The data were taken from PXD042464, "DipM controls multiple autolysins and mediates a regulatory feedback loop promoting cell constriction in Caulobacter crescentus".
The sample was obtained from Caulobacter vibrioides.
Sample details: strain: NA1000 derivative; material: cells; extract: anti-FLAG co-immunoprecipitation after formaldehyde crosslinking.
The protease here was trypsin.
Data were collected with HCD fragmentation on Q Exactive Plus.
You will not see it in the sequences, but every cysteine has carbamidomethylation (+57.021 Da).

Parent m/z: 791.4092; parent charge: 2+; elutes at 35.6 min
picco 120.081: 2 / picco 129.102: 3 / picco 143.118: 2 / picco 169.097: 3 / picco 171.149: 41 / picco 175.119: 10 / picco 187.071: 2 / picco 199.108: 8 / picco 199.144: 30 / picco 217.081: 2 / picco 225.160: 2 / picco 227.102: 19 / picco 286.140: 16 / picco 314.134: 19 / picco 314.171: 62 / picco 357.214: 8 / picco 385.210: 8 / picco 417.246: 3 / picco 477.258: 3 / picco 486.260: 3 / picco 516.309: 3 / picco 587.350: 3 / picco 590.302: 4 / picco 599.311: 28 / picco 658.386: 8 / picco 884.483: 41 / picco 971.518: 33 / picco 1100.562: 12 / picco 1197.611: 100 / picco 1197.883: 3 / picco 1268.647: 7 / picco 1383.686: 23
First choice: VVDAPESPEAAVLER
Chance of being right: 99%
Modified residues: none
Precursor mass error: -0.5 ppm
Matched intensity: 97%
Bonds covered: 11 of 14
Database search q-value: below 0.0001
Source protein: NADPH-dependent 7-cyano-7-deazaguanine reductase (queF, B8H0X4)
Position in protein: 12-26
Protein's organism: Caulobacter vibrioides
Residues the ladder does not order: P8-E9, L13-E14
Assignments: 169.097 -> internal-AP; 171.149 -> a2; 175.119 -> y1; 187.071 -> internal-DA; 199.108 -> internal-PE-CO; 199.144 -> b2; 217.081 -> internal-ES; 227.102 -> internal-PE; 286.140 -> internal-VDA; 314.134 -> internal-PES; 314.171 -> b3; 357.214 -> a4; 385.210 -> b4; 417.246 -> y3; 477.258 -> y9-H2O 2+; 486.260 -> y9 2+; 516.309 -> y4; 587.350 -> y5; 590.302 -> y11-H2O 2+; 599.311 -> y11 2+; 658.386 -> y6; 884.483 -> y8; 971.518 -> y9; 1100.562 -> y10; 1197.611 -> y11; 1268.647 -> y12; 1383.686 -> y13